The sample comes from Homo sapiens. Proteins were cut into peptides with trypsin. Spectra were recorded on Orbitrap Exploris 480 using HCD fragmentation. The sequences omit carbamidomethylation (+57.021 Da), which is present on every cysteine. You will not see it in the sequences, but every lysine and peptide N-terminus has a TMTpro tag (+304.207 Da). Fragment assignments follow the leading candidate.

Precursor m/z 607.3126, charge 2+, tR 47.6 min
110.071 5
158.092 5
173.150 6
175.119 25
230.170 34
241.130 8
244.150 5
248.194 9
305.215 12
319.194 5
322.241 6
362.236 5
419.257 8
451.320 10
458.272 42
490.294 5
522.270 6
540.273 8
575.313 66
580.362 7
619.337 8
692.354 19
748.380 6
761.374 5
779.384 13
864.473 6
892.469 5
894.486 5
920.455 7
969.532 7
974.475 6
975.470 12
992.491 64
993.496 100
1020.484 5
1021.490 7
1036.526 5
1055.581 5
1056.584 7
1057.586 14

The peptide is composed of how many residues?
Peptide length = 8 residues.

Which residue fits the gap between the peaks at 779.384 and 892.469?
The two peaks differ by 113.085; this matches leucine or isoleucine (L/I), residue mass 113.084.

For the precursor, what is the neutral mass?
1212.611 Da [(m/z − 1.00728) × 2].

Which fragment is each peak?
158.092 [y1-NH3], 175.119 [y1], 305.215 [intact tag], 362.236 [b1], 458.272 [y4-CH4SO], 522.270 [y4], 575.313 [p-CH4SO++], 692.354 [b4], 761.374 [b5-H2O], 779.384 [b5], 864.473 [a6], 892.469 [b6], 1021.490 [b7-H2O]

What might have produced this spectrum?
GTNDSLM(ox)R
Estimated confidence: very strong, 99%

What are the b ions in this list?
b1, b4, b5 and b6.